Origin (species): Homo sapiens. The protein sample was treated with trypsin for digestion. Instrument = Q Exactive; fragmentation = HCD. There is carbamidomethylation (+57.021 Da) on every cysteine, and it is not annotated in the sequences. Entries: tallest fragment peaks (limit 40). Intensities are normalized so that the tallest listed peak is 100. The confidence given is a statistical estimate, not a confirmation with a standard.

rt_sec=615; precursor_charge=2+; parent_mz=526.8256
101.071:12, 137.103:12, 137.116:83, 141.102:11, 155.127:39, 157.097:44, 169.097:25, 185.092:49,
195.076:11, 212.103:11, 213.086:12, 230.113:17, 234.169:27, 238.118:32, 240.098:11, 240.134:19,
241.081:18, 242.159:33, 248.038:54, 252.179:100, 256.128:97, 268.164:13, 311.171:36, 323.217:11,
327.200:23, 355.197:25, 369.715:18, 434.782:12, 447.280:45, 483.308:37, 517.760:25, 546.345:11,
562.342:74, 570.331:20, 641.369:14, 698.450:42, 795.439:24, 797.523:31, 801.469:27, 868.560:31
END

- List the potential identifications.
  1. SPAVK[Label:13C(6)15N(2)]PAAAPK[Label:13C(6)15N(2)]	high

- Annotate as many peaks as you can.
  y1-H2O 137.116, internal PA-CO 141.102, y1 155.127, a2 157.097, internal PA 169.097, b2 185.092, y2-H2O 234.169, b3-H2O 238.118, internal PAA 240.134, y2 252.179, b3 256.128, internal PAV 268.164, internal PAAA 311.171, y3 323.217, a4 327.200, b4 355.197, y9++ 434.782, y10++ 483.308, y6 562.342, y7 698.450, y8 797.523, b9 801.469, y9 868.560

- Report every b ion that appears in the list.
  b2, b3, b4 and b9.

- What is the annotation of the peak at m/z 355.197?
  The ion at m/z 355.197 is b4, corresponding to the first 4 residues (SPAV), charge 1+.